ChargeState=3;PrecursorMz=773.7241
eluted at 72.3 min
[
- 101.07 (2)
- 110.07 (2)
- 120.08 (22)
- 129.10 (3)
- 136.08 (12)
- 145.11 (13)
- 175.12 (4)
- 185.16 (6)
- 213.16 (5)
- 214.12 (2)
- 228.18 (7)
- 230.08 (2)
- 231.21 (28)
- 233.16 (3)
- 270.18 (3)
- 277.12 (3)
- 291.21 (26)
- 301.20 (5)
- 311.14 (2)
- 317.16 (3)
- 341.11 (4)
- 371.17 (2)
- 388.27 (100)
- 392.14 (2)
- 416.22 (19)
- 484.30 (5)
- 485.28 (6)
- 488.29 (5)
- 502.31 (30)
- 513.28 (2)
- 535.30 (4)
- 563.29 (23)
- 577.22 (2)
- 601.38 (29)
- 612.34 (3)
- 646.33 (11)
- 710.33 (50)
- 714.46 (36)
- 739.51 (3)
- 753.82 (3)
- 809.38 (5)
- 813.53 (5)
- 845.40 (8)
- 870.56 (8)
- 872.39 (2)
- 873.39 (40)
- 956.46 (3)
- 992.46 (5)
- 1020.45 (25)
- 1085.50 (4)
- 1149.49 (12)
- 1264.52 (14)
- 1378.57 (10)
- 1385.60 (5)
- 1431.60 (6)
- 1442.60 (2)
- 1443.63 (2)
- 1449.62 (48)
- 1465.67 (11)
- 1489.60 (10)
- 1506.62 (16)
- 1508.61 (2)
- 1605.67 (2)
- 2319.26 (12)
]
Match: [+144.1021]-DGVFM[+15.9949]YFEDNAGVIVNPK[+144.1021], 0.99
Mods: an iTRAQ 4-plex tag on the N-terminus, oxidation on M5 and an iTRAQ 4-plex tag on K18
Chemical formula: C100[13C]6H159N23[15N]2O31S
Theoretical neutral mass: 2318.1497 Da
Bond coverage: 16 of 17
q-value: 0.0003
Precursor neutral mass: 2318.150 Da
Stretches of unproven order: D1-G2
Assignments:
mz,ion
120.08,imm(F)
136.08,imm(Y)
145.11,tag ion
185.16,internal VI-28
213.16,internal VI
214.12,internal VN
230.08,internal DN
270.18,internal GVI
277.12,internal FE
291.21,y(1)
301.20,y(4)^2
311.14,internal YF
317.16,b(2)
388.27,y(2)
392.14,internal FED
416.22,b(3)
484.30,y(3)-18
485.28,y(3)-17
502.31,y(3)
535.30,a(4)
563.29,b(4)
601.38,y(4)
646.33,b(5)-64
710.33,b(5)
714.46,y(5)
813.53,y(6)
845.40,a(6)
870.56,y(7)
873.39,b(6)
956.46,b(7)-64
992.46,a(7)
1020.45,b(7)
1085.50,b(8)-64
1149.49,b(8)
1264.52,b(9)
1378.57,b(10)
1385.60,b(11)-64
1431.60,b(11)-18
1449.62,b(11)
1489.60,b(12)-17
1506.62,b(12)
1605.67,b(13)

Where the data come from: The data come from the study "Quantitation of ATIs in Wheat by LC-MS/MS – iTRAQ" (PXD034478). The study's record names Triticum aestivum and Triticum turgidum subsp. durum. The sample: material: wholemeal flour (grain); extract: total extractable protein (50% 1-propanol, Tris-HCl, DTT), tryptic peptides; itraq mix: control cultivar (114, 116) and ATI-silenced line (115, 117). The protein sample was treated with trypsin for digestion. Data acquired on Q Exactive HF.